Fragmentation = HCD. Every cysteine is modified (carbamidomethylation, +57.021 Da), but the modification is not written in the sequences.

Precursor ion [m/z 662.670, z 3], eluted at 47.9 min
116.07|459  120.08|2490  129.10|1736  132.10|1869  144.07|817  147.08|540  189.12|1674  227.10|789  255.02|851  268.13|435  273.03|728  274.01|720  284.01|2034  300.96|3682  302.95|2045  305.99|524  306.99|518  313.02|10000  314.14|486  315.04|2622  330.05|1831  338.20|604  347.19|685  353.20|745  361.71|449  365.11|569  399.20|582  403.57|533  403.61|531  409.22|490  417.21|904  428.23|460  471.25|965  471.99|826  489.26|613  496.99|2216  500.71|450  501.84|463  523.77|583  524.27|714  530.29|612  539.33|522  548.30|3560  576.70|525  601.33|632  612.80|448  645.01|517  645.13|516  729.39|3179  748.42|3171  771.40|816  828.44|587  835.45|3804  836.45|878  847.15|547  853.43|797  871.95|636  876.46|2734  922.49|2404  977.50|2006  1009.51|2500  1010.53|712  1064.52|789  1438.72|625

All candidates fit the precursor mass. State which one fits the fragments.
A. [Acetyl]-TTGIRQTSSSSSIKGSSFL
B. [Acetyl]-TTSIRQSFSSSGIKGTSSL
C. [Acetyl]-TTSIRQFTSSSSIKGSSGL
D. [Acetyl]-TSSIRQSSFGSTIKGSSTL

[Acetyl]-TTSIRQFTSSSSIKGSSGL (C).

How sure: fairly confident, 90%
Fragment matches: y1 = 132.10; y2 = 189.12; y6 = 548.30; y8 = 748.42; y9 = 835.45; y10 = 922.49; y11 = 1009.51; y15++ = 771.40; b1 = 144.07; b5 = 601.33; b6 = 729.39; b7 = 876.46; b8 = 977.50; b8++ = 489.26; b13 = 1438.72; y6-H2O = 530.29; b2-H2O = 227.10; b3-H2O = 314.14; b9-H2O++ = 523.77; a1 = 116.07; immonium F = 120.08